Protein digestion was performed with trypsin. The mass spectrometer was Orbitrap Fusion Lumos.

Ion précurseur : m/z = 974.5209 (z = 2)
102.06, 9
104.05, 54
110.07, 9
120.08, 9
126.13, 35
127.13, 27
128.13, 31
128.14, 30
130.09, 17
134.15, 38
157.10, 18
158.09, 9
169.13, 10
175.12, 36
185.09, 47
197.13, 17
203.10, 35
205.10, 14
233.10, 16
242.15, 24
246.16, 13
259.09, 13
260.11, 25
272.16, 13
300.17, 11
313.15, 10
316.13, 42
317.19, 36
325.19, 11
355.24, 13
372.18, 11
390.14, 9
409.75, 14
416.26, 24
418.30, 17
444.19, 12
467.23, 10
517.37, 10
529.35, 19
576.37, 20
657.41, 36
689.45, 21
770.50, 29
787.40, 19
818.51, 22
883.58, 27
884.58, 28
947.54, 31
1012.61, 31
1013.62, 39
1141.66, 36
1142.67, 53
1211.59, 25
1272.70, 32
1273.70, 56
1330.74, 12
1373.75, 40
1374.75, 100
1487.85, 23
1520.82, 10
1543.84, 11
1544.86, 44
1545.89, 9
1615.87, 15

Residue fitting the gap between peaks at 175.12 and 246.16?
gap=71.04; residue=alanine (A); residue mass=71.04

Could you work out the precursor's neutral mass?
1947.027 Da [(m/z − 1.00728) × 2].

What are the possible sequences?
1) TTMAGLTMEELIQLVAAR (almost certain, 99%)

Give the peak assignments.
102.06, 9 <immonium E>
104.05, 54 <immonium M>
110.07, 9 <n/a>
120.08, 9 <n/a>
126.13, 35 <n/a>
127.13, 27 <n/a>
128.13, 31 <n/a>
128.14, 30 <n/a>
130.09, 17 <n/a>
134.15, 38 <n/a>
157.10, 18 <n/a>
158.09, 9 <y1-NH3>
169.13, 10 <n/a>
175.12, 36 <y1>
185.09, 47 <b2-H2O>
197.13, 17 <n/a>
203.10, 35 <b2>
205.10, 14 <n/a>
233.10, 16 <n/a>
242.15, 24 <int(AGL)>
246.16, 13 <y2>
259.09, 13 <n/a>
260.11, 25 <int(MAG)>
272.16, 13 <int(GLT)>
300.17, 11 <y3-NH3>
313.15, 10 <n/a>
316.13, 42 <b3-H2O>
317.19, 36 <y3>
325.19, 11 <n/a>
355.24, 13 <int(LIQ)>
372.18, 11 <int(EEL)>
390.14, 9 <int(MEE)>
409.75, 14 <n/a>
416.26, 24 <y4>
418.30, 17 <n/a>
444.19, 12 <b5-H2O>
467.23, 10 <n/a>
517.37, 10 <n/a>
529.35, 19 <y5>
576.37, 20 <n/a>
657.41, 36 <y6>
689.45, 21 <n/a>
770.50, 29 <y7>
787.40, 19 <n/a>
818.51, 22 <n/a>
883.58, 27 <y8>
884.58, 28 <y8 13C>
947.54, 31 <n/a>
1012.61, 31 <y9>
1013.62, 39 <y9 13C>
1141.66, 36 <y10>
1142.67, 53 <n/a>
1211.59, 25 <n/a>
1272.70, 32 <y11>
1273.70, 56 <n/a>
1330.74, 12 <n/a>
1373.75, 40 <y12>
1374.75, 100 <n/a>
1487.85, 23 <n/a>
1520.82, 10 <n/a>
1543.84, 11 <y14>
1544.86, 44 <n/a>
1545.89, 9 <n/a>
1615.87, 15 <n/a>